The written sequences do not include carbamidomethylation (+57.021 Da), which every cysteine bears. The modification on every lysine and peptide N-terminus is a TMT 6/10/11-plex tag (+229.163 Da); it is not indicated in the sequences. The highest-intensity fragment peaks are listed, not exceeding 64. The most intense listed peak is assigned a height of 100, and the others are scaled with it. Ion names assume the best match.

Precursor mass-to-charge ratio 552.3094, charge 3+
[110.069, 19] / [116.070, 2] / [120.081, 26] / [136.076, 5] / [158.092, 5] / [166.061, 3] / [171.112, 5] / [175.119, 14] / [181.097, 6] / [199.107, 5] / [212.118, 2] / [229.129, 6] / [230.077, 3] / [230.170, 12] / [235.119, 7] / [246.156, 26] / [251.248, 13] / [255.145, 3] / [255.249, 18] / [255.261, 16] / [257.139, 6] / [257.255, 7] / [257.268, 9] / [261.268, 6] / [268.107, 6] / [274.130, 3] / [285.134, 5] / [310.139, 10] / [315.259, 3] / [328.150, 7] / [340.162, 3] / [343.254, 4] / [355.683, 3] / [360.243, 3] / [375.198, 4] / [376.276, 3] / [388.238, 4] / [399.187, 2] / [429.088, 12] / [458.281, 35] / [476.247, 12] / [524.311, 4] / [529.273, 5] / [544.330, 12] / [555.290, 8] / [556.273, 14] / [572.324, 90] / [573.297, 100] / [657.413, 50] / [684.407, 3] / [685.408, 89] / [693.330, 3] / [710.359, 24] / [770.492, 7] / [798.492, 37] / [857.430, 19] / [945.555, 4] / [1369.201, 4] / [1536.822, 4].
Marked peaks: 175.119 (y1); 246.156 (y2); 375.198 (y3); 476.247 (y4); 573.297 (y5); 710.359 (y6); 355.683 (y6++); 857.430 (y7); 343.254 (b1); 458.281 (b2); 572.324 (b3); 685.408 (b4); 798.492 (b5); 945.555 (b6); 158.092 (y1-NH3); 229.129 (y2-NH3); 556.273 (y5-NH3); 693.330 (y6-NH3); 315.259 (a1); 544.330 (a3); 657.413 (a4); 770.492 (a5); 171.112 (int. PT-CO); 181.097 (int. PT-H2O); 199.107 (int. PT); 230.077 (int. DN); 235.119 (int. HP); 257.139 (int. FH-CO); 285.134 (int. FH); 310.139 (int. PTE-H2O); 328.150 (int. PTE); 399.187 (int. PTEA); 110.069 (Imm-H); 120.081 (Imm-F); 230.170 (cleaved tag)
Interpretation: LDNLIFHPTEAR, near certain, 99%
Mods: only the fixed ones
Molecular formula: C72[13C]4H120N19[15N]O21
Calculated mass: 1653.9041 Da
Precursor mass error: +1.3 ppm
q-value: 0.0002
Measured neutral mass: 1653.906 Da
Order not shown by the fragments: none

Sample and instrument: The biological source of the sample is Cyprinodon variegatus. The sample: run type: fraction series; material: liver; sex: male; TMT mix: 5 ethinyl estradiol 100 ng/L pools and 5 solvent control (DMSO) pools; time: 7 days exposure. For digestion, trypsin was used. Acquisition instrument: LTQ Orbitrap Elite.